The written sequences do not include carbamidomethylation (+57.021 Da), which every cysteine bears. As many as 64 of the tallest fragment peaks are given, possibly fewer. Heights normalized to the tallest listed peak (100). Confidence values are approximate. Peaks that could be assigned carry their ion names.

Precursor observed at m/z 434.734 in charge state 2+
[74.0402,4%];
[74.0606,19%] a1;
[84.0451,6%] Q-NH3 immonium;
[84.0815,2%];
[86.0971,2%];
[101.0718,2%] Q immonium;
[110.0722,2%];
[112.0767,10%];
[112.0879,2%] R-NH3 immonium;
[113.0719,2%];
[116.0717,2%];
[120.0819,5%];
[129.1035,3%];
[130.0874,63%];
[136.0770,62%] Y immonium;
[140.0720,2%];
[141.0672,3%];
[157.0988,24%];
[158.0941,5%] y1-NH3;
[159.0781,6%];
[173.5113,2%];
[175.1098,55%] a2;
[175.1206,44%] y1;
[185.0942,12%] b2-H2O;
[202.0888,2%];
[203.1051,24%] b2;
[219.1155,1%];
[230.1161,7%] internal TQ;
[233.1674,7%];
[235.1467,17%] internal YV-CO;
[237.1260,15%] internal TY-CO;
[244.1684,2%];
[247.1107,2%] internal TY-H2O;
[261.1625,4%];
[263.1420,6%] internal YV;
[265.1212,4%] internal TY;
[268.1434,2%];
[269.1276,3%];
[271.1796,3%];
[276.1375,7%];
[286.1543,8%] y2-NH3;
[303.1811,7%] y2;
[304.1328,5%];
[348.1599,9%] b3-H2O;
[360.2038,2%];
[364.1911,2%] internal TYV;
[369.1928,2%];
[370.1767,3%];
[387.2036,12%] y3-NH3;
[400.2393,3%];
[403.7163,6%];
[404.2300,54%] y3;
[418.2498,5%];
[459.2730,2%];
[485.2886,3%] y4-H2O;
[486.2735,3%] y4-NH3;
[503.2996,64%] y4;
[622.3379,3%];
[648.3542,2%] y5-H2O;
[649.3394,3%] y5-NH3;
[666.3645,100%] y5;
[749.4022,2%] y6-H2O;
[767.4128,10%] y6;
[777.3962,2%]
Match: TTYVTQR (firm, 99%)
Mods: none; Formula: C37H61N11O13; Theoretical neutral mass: 867.4450 Da; Bonds covered: 6 of 6; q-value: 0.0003; Source protein: Pyruvate decarboxylase isozyme 1 (PDC1, P06169); Measured neutral mass: 867.453 Da; Order taken from the database: none

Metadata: In terms of species, the sample is from Saccharomyces cerevisiae. Sample details: method: nano C18 LC, Orbitrap Fusion DDA, label-free. For digestion, trypsin was used. The spectra were recorded with HCD fragmentation.